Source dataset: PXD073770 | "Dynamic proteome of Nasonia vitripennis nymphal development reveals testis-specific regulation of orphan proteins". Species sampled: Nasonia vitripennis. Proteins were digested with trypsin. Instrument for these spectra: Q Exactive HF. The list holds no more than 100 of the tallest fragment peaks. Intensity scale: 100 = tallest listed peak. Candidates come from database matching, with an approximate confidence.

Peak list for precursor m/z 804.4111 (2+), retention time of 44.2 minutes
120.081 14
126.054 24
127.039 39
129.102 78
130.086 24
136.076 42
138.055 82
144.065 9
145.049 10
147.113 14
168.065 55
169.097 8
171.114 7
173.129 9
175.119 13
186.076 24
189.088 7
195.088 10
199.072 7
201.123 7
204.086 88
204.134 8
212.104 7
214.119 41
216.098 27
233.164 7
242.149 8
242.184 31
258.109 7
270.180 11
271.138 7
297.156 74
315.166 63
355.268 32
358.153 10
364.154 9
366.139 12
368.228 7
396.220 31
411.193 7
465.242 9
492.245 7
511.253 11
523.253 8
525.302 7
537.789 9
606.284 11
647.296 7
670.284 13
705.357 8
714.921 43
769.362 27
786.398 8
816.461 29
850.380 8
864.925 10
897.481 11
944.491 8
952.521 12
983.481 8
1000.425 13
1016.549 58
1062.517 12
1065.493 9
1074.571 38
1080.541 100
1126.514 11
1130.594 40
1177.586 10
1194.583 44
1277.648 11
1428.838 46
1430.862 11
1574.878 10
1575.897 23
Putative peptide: VNTVNPTLVM[Oxidation]TAM[Oxidation]GK (99%)
Elemental formula: C67H118N18O23S2
Calculated monoisotopic mass: 1606.8059 Da
Matched intensity: 37%
Protein's organism: Nasonia vitripennis
Neutral mass: 1606.808 Da
Ions assigned:
- y1, 147.11
- y2, 204.13
- y5, 523.25
- y6, 670.28
- y7, 769.36
- y9, 983.48
- y9 2+, 492.25
- y10, 1080.54
- y11, 1194.58
- b2, 214.12
- b3, 315.17
- y1-H2O, 129.10
- y1-NH3, 130.09
- y7-CH4SO, 705.36
- y10-CH4SO, 1016.55
- b3-H2O, 297.16
- b4-H2O, 396.22
- b5-NH3, 511.25